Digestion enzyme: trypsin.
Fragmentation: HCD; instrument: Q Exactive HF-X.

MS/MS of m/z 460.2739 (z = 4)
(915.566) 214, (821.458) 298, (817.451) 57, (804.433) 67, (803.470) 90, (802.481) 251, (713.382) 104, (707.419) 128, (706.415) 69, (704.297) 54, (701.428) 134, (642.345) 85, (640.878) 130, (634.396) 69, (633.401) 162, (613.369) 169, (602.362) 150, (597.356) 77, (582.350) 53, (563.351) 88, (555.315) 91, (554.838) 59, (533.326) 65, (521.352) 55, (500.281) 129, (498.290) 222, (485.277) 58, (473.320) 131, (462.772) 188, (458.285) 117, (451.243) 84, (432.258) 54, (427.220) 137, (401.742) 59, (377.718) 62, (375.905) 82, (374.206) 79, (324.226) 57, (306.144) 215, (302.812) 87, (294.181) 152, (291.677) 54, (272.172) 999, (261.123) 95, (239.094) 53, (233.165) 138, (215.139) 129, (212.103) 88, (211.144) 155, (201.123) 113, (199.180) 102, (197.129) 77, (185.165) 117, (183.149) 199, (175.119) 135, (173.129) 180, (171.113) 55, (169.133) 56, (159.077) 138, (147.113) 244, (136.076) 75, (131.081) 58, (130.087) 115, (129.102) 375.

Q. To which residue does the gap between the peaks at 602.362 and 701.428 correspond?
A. With a residue mass of 99.068, valine (V) matches the gap of 99.066.

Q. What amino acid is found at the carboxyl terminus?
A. The residue is lysine (K).

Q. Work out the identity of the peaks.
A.
129.102 y1-H2O
802.481 y7
147.113 y1
915.566 y8
602.362 y5
159.077 b2
427.220 int PTLD
701.428 y6
473.320 y4
458.285 y8^2+
130.087 y1-NH3
713.382 b7
563.351 y10^2+
375.905 y10^3+
554.838 y10-NH3^2+
401.742 y7^2+
485.277 b5
131.081 a2
324.226 int PII

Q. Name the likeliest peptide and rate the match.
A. ASKPTLDPIITVEGLRK - 99%

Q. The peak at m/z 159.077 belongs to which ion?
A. m/z 159.077 corresponds to b2, i.e. the first 2 residues (AS), charge 1+.